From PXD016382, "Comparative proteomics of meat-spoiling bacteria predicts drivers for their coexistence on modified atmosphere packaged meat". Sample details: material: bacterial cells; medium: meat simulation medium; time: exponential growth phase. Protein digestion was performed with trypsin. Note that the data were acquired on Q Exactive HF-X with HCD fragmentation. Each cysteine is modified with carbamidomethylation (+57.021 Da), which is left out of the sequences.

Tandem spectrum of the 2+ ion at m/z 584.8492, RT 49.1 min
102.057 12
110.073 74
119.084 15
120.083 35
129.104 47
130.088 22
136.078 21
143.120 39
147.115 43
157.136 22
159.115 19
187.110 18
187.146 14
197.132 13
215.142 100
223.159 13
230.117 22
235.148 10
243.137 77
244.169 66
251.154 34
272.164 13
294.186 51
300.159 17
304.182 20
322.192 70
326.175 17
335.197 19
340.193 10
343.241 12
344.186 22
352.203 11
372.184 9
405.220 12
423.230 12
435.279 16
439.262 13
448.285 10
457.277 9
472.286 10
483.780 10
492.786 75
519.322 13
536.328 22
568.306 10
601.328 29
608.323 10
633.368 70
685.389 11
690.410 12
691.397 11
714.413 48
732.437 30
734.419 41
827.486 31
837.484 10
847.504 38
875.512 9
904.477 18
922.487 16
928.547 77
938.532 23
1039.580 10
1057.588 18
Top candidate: ALHLTPIEFK [99%]
Mods: none
Elemental formula: C56H89N13O14
Theoretical neutral mass: 1167.6652 Da
Mass error: +15.9 ppm
Intensity explained: 42%
Fragment assignments:
- imm. E, 102.057
- imm. H, 110.073
- imm. F, 120.083
- y1-18, 129.104
- y1-17, 130.088
- y1, 147.115
- a2, 157.136
- y2, 294.186
- b3-18, 304.182
- b3, 322.192
- internal PIE, 340.193
- internal HLT, 352.203
- y3-18, 405.220
- y3, 423.230
- b4, 435.279
- y8-18(2+), 483.780
- y8(2+), 492.786
- b5, 536.328
- y5, 633.368
- y6, 734.419
- y7, 847.504
- b8, 875.512
Likely also present: IETLIEEVPK (2+), giving b2 243.137, y2 244.169, y3 343.241, b3 344.186, y4 472.286, y5 601.328, y6 714.413, y8 928.547, y9 1057.588